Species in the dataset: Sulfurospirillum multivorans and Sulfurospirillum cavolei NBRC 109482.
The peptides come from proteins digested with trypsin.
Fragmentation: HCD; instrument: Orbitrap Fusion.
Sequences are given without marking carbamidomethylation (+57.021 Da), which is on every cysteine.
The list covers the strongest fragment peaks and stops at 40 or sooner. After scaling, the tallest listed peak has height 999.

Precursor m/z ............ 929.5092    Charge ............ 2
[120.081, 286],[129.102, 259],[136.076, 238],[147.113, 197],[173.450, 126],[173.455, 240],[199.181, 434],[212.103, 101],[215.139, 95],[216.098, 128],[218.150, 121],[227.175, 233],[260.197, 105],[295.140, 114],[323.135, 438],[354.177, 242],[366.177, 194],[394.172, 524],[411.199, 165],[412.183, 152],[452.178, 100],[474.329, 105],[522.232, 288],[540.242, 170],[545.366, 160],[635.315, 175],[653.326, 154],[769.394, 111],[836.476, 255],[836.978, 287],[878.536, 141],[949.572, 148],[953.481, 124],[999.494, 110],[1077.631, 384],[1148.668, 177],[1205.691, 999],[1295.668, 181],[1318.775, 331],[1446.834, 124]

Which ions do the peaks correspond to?
147.11 (y1 +K) | 260.20 (y2 +L) | 474.33 (y4 +TL) | 545.37 (y5 +A) | 878.54 (y8 +SFV) | 949.57 (y9 +A) | 1077.63 (y11 +GA) | 1148.67 (y12 +A) | 1205.69 (y13 +G) | 1318.78 (y14 +I) | 1446.83 (y15 +Q) | 836.48 (y18 2+ +PGA) | 412.18 (b5) | 540.24 (b6 +Q) | 653.33 (b7 +I) | 129.10 (y1-H2O) | 323.14 (b4-H2O) | 394.17 (b5-H2O) | 522.23 (b6-H2O) | 635.32 (b7-H2O) | 199.18 (internal LL-CO) | 212.10 (internal GPG) | 215.14 (internal TL) | 227.18 (internal LL) | 354.18 (internal PGAQ) | 120.08 (Imm-F) | 836.98 (y18 2+ isotope)

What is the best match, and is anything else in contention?
EGPGAQIGAGAASFVATLLK
P(correct): 0.99